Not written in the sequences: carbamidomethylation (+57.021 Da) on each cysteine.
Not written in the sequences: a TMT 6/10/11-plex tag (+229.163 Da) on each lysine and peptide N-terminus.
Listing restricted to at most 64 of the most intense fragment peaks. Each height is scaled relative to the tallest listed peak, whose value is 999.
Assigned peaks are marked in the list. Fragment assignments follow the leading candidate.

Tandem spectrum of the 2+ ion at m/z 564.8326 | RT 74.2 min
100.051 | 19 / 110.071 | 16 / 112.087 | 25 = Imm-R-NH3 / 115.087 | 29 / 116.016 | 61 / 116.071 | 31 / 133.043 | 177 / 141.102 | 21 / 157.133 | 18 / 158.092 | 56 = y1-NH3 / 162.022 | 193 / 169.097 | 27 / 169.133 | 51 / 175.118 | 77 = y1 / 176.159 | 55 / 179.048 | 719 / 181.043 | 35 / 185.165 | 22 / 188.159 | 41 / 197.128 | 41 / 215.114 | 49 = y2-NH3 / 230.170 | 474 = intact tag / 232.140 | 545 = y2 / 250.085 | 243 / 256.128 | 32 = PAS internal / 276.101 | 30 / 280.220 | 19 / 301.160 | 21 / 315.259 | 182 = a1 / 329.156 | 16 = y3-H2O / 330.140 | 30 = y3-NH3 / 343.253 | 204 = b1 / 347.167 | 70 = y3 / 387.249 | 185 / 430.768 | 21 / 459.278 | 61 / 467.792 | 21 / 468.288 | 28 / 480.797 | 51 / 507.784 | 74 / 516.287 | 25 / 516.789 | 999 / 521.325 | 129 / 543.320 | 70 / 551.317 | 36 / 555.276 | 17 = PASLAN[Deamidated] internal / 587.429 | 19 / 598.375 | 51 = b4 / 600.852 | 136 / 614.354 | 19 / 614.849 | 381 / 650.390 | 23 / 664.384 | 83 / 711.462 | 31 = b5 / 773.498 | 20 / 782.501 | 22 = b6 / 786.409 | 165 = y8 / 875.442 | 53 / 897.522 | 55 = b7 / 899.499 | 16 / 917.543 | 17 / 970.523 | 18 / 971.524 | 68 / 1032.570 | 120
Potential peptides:
#1 LPASLAN[Deamidated]GR - 99%
Modified residues: deamidation on N7 | Chemical formula: C46[13C]4H86N13[15N]O15 | Calculated monoisotopic mass: 1127.6502 Da | Share of listed intensity explained: 32% | Cleavages seen: 6 of 8 | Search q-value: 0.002 | Source protein: Fc gamma binding protein (FCGBP, A0A3Q2I7S8) | Position in protein: 262-270 | Protein's organism: Equus caballus | Precursor neutral mass: 1127.651 Da

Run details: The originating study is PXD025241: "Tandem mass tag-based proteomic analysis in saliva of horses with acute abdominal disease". Sample origin: Equus caballus. Digestion enzyme: trypsin. Spectra from Q Exactive Plus.